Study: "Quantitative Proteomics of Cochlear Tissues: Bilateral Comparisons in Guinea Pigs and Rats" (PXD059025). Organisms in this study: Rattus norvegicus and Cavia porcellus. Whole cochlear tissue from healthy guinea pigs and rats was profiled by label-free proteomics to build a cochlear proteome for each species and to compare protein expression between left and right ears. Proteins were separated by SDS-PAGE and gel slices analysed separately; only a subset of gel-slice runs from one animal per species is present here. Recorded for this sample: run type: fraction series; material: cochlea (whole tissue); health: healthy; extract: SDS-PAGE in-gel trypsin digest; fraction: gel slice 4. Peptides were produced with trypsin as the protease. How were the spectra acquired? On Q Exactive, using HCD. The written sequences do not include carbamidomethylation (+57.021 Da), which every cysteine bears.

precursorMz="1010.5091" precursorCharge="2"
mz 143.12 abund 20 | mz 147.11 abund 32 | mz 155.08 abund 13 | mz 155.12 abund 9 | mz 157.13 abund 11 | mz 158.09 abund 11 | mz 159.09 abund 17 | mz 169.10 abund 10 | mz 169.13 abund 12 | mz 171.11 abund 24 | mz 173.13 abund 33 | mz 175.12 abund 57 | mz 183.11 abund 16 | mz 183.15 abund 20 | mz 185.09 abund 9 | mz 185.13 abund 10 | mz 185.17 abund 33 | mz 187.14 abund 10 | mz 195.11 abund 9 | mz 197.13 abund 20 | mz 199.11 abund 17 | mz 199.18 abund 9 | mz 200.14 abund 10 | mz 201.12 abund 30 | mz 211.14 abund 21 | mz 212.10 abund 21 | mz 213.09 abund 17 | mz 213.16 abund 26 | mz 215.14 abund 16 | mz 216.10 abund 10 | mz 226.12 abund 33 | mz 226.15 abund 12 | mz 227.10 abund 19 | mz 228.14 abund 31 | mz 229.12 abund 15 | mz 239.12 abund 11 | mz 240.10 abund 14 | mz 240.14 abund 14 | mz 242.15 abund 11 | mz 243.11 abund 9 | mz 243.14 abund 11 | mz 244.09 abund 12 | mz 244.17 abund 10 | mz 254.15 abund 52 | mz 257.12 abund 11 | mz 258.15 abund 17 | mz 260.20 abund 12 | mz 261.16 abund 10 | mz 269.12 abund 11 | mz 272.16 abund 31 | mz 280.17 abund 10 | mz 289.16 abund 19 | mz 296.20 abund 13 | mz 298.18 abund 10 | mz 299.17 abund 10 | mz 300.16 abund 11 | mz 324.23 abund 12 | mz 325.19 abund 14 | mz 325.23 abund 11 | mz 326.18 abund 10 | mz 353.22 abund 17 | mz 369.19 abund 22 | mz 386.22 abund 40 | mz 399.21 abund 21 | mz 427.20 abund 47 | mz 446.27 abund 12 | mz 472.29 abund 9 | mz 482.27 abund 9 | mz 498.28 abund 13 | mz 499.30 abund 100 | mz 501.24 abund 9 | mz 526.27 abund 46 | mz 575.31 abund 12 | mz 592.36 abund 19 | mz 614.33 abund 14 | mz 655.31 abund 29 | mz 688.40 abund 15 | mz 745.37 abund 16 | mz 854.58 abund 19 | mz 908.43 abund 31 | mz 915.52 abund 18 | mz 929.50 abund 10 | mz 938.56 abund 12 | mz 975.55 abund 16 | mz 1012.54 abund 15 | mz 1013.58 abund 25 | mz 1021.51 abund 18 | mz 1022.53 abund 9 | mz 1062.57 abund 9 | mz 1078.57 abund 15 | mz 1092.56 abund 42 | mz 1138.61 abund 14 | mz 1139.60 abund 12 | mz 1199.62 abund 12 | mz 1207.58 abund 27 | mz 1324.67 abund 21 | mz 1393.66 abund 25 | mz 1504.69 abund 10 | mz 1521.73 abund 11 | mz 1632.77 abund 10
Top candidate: GLTVQQWDALYMDLPNR
Match probability: 0.99
Mods: none
Formula: C90H138N24O27S
Error: +7.5 ppm
Protein's organism: Cavia porcellus
Observed mass: 2019.004 Da
Order not shown by the fragments: G1-L2, V4-Q6
Assignments:
* 499.30 = y4
* 175.12 = y1
* 254.15 = b3-H2O
* 1092.56 = y9
* 386.22 = y3
* 272.16 = b3
* 908.43 = y7
* 1207.58 = y10
* 1393.66 = y11
* 171.11 = b2
* 369.19 = y3-NH3
* 143.12 = a2
* 289.16 = y2
* 1021.51 = y8
* 159.09 = imm(W)
* 353.22 = b4-H2O
* 745.37 = y6
* 325.19 = int LPN
* 614.33 = y5
* 300.16 = int DAL
* 158.09 = y1-NH3
* 1632.77 = y13-NH3
* 244.17 = a3
* 1504.69 = b13-NH3
* 482.27 = y4-NH3